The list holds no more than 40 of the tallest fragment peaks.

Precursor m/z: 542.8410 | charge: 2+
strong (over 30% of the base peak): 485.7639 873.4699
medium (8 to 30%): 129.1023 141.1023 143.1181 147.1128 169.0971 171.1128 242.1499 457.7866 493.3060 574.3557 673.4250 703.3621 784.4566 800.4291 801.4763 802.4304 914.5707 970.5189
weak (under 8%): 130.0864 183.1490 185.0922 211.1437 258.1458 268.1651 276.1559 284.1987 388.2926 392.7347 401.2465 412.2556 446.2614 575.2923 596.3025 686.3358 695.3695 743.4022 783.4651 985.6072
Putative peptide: VALQVADKIK (0.99)
Elemental formula: C49H89N13O14
Error: +2.1 ppm
Explained intensity: 41%
Taxon: Cellulophaga lytica
Measured neutral mass: 1083.667 Da
Ion assignments: 129.1023 (y1-H2O), 130.0864 (y1-NH3), 143.1181 (a2), 147.1128 (y1), 171.1128 (b2), 284.1987 (b3), 388.2926 (y3), 392.7347 (y7-NH3++), 401.2465 (y7++), 412.2556 (b4), 457.7866 (y8++), 493.3060 (y9++), 574.3557 (y5), 673.4250 (y6), 783.4651 (y7-H2O), 784.4566 (y7-NH3), 801.4763 (y7), 914.5707 (y8), 985.6072 (y9)
Probably co-isolated: IPAVQEAVEK/2 at m/z 542.31, with 211.1437 (b2), 276.1559 (y2), 446.2614 (y4), 703.3621 (y6), 802.4304 (y7), 873.4699 (y8), 970.5189 (y9)

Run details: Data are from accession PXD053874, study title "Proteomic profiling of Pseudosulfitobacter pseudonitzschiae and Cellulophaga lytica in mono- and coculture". The study's record names Cellulophaga lytica and Pseudosulfitobacter pseudonitzschiae. Sample details: material: cells from agar colonies; medium: RMAR agar (1.2% agar). For digestion, trypsin was used. Precursors were fragmented using HCD; instrument: Orbitrap Exploris 480.